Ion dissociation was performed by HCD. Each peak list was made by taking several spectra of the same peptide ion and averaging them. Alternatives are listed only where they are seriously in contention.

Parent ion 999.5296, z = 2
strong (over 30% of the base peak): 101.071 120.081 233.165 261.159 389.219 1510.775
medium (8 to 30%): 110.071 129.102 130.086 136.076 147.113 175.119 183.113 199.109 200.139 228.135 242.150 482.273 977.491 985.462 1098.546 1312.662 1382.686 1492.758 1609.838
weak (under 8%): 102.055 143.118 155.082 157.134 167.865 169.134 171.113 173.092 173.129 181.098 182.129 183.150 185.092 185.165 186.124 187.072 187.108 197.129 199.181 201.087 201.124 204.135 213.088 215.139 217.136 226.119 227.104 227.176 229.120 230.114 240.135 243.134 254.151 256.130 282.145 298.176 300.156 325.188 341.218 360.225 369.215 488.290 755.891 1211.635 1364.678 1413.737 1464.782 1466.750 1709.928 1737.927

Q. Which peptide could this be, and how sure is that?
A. FIQVPTTLLSQVDSSVGGK + a sodium ion in place of a proton (+21.982 Da) (site open) (confident, 99%)

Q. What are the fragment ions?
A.
imm Q: 101.071
imm F: 120.081
y1-H2O: 129.102
y1-NH3: 130.086
y1: 147.113
int(VP-CO): 169.134
int(PT-CO): 171.113
int(LS-CO): 173.129
int(PT-H2O): 181.098
int(LS-H2O): 183.113
y2-H2O: 186.124
y2-NH3: 187.108
int(VP): 197.129
int(PT): 199.109
int(LL-CO): 199.181
int(QV-CO): 200.139
int(LS): 201.124
y2: 204.135
int(TL): 215.139
int(LL): 227.176
int(QV): 228.135
a2: 233.165
int(IQ): 242.150
b2: 261.159
int(PTT-H2O): 282.145
int(VPT): 298.176
int(PTT): 300.156
int(QVP): 325.188
int(IQV): 341.218
y4: 360.225
b3: 389.219
b4: 488.290
y15 2+: 755.891
y10: 985.462
y11: 1098.546
y12: 1211.635
y13: 1312.662
y14: 1413.737
b13: 1464.782
y15-H2O: 1492.758
y15: 1510.775
y16: 1609.838
a16: 1709.928
b16: 1737.927

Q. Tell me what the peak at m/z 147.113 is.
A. m/z 147.113 = y1; the last residue (K), charge 1+.